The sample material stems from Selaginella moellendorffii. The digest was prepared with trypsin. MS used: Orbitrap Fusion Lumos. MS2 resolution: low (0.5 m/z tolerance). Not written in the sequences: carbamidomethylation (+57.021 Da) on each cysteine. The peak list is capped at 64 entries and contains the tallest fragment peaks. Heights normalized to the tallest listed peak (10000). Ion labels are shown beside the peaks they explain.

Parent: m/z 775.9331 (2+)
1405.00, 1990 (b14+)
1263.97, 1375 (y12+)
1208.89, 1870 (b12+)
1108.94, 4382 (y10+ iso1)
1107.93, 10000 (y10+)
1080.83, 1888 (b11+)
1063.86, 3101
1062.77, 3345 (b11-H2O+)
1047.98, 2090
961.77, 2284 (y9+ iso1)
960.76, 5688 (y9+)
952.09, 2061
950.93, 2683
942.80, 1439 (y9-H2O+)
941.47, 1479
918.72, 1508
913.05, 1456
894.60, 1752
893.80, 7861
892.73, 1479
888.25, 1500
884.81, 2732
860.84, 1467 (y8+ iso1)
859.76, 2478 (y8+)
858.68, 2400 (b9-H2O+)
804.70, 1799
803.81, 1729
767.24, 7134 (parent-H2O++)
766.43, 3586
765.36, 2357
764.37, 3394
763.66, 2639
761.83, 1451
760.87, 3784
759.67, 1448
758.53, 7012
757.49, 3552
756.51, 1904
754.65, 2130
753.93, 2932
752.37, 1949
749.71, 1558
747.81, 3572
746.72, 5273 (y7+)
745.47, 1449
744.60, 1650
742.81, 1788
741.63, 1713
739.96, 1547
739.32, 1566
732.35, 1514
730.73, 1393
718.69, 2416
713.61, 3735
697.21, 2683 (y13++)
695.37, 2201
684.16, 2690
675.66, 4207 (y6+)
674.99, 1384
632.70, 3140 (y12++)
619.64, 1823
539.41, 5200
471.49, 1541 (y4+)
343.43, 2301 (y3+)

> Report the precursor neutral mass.
The m/z less the proton mass (1.00728), all multiplied by 2, is 1549.852 Da.

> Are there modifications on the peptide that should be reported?
No reportable modification.

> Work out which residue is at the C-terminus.
K, lysine.

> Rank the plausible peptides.
1. TGEGVFTLAGFKPVK (prob. 99%)

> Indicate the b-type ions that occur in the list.
b11, b12 and b14.

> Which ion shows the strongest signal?
That's y10+ at m/z 1107.93, in other words the last 10 residues (FTLAGFKPVK), charge 1+.

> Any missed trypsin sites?
No missed cleavages.